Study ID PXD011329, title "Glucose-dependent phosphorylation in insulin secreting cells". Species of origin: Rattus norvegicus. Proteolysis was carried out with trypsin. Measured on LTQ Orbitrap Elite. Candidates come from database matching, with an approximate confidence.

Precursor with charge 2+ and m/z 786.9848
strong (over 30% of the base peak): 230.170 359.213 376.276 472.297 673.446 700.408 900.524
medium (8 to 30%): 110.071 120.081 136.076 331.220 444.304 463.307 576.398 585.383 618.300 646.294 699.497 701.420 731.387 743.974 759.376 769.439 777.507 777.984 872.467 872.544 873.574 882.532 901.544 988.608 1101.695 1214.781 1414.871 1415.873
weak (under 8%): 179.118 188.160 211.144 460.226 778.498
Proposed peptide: [+229.1629]-ELLDSLPLSK[+229.1629]
Certainty: firm, 99%
Alternative assignments: nothing close
Molecular formula: C66[13C]8H127N13[15N]2O21 | Monoisotopic mass: 1571.9540 Da | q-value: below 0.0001
Peak identities: 376.276 y1, 463.307 y2, 576.398 y3, 673.446 y4, 359.213 b1, 472.297 b2, 585.383 b3, 700.408 b4, 900.524 b6, 331.220 a1, 444.304 a2, 777.984 p-H2O++, 211.144 internal LP, 230.170 cleaved tag